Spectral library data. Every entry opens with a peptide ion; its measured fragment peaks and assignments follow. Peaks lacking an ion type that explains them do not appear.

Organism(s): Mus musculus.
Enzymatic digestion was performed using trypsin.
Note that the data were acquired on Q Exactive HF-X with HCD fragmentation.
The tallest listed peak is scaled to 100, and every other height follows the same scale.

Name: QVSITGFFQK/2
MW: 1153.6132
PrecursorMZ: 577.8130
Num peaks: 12
84.045 11 imm Q-NH3
84.081 13 imm K-NH3
86.097 100 imm L/I
120.081 43 imm F
129.102 27 y_1-H2O
200.139 28 a_2
228.134 8 b_2
422.240 9 y_3
568.808 9 prec-H2O²⁺
626.330 10 y_5
727.377 19 y_6
927.493 16 y_8
Confidence: firm, 99%

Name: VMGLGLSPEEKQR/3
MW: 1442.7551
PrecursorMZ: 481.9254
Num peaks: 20
143.118 52 internal-GL-CO
171.113 35 internal-GL
201.123 17 internal-LS
203.121 100 a_2
228.134 34 internal-GLG
231.116 22 b_2
393.708 41 y_6²⁺
437.224 35 y_7²⁺
522.278 28 y_9²⁺
560.315 12 y_4
578.820 7 y_10²⁺
607.330 28 y_11²⁺
672.849 8 y_12²⁺
689.360 10 y_5
786.409 70 y_6
855.427 2 y_7-H2O
856.415 3 y_7-NH3
873.441 56 y_7
986.526 5 y_8
1043.544 17 y_9
Confidence: firm, 99%

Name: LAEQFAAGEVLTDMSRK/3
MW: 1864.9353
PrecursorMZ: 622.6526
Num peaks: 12
129.102 100 y_1-H2O
130.087 54 y_1-NH3
147.113 66 y_1
185.129 37 b_2
258.109 22 internal-AGE
357.177 16 internal-AGEV
589.306 25 b_5
737.362 39 y_6
850.444 32 y_7
949.507 16 y_8
1135.584 23 y_10
1206.599 17 y_11
Confidence: firm, 99%